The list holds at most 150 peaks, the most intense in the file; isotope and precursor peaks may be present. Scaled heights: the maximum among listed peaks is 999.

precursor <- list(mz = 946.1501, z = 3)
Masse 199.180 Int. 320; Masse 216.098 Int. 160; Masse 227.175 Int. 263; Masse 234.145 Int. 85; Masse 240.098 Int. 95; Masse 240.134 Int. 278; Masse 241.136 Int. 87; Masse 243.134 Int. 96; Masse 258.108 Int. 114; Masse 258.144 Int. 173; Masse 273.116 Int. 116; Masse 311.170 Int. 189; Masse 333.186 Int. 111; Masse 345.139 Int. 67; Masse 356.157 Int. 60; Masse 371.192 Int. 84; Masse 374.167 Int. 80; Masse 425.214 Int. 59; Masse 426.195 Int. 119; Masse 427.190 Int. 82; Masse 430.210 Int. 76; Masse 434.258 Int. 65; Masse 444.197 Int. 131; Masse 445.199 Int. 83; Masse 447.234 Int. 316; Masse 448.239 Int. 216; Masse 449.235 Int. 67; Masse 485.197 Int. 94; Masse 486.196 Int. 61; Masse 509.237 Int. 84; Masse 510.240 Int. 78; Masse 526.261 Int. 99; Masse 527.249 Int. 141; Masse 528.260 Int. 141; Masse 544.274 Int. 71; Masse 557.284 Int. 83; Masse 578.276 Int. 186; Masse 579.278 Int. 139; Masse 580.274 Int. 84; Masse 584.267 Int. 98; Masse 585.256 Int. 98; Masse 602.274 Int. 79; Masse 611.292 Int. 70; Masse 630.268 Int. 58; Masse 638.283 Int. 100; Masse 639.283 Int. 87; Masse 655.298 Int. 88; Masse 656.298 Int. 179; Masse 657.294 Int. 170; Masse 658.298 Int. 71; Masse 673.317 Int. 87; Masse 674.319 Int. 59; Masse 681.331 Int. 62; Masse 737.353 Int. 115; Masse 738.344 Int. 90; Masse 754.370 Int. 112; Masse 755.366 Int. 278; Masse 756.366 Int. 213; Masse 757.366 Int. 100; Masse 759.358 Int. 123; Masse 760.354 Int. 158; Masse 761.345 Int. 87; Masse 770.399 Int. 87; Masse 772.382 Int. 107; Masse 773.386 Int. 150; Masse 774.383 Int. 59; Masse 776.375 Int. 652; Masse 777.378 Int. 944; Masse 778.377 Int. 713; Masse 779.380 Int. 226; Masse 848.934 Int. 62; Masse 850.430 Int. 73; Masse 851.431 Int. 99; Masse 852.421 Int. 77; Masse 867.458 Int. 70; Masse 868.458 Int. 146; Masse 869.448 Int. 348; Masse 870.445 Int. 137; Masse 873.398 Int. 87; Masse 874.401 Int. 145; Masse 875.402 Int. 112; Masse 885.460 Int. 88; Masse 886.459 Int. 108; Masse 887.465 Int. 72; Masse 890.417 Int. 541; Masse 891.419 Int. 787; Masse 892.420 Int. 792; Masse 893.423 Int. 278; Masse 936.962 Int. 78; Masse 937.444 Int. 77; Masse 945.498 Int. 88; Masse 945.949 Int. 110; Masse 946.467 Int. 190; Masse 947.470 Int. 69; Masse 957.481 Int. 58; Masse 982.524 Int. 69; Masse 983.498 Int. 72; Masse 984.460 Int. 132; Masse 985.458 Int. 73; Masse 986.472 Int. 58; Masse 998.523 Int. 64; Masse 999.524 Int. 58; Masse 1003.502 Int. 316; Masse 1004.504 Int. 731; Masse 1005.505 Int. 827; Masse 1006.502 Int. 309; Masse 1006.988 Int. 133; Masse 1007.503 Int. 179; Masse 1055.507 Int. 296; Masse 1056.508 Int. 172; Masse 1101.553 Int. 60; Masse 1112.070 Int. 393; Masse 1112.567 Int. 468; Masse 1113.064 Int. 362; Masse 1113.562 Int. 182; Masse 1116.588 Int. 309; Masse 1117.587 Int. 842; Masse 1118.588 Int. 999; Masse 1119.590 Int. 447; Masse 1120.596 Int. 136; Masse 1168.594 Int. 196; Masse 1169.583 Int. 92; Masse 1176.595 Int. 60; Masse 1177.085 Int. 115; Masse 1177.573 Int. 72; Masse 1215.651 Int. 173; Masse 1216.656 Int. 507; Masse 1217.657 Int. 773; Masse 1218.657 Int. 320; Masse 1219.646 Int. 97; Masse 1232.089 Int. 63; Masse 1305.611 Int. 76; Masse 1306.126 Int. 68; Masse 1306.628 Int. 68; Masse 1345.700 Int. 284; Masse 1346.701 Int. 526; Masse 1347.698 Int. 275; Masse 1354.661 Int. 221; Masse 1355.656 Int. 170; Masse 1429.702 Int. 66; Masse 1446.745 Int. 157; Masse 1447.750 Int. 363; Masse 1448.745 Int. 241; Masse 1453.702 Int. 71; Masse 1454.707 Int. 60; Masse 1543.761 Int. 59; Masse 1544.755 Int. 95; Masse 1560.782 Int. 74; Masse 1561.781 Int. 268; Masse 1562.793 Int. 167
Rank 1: LLEQEPITTDGGKVWIADSSNFTVSK selected as M+1
ID confidence: 75%
Next best: LLEQ[+0.9840]EPITTDGGKVWIADSSNFTVSK 15%
The extra dalton could be deamidation or an isotope peak.
Source protein: Oxalate decarboxylase (BATR1942_14555, A0ABN3ZFJ5)
Position in protein: 230-255
Protein's organism: Bacillus atrophaeus
Peaks accounted for for the first candidate: y21++ isotope at 1112.567 | y21++ at 1112.070 | y21++ 2nd isotope at 1113.064 | y8 at 869.448 | a2 at 199.180 | y10 at 1055.507 | b2 at 227.175 | y12 at 1354.661 | y11 at 1168.594 | y21++ 3rd isotope at 1113.562 | y10 isotope at 1056.508 | y12 isotope at 1355.656 | y10++ at 528.260 | y8 isotope at 870.445 | y19++ at 1006.988 | y9 at 984.460 | y8-H2O at 851.431 | y2 at 234.145 | y8-NH3 at 852.421 | y9 isotope at 985.458 | y4 at 434.258 | y23-NH3++ at 1232.089 | y22++ at 1176.595

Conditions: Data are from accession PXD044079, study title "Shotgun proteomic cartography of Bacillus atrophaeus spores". Organism of origin: Bacillus atrophaeus ATCC 9372. The sample: strain: ATCC 9372; material: spores; extract: SDS-PAGE single band, trypsin digest. The protease used was trypsin. Recorded on Q Exactive HF.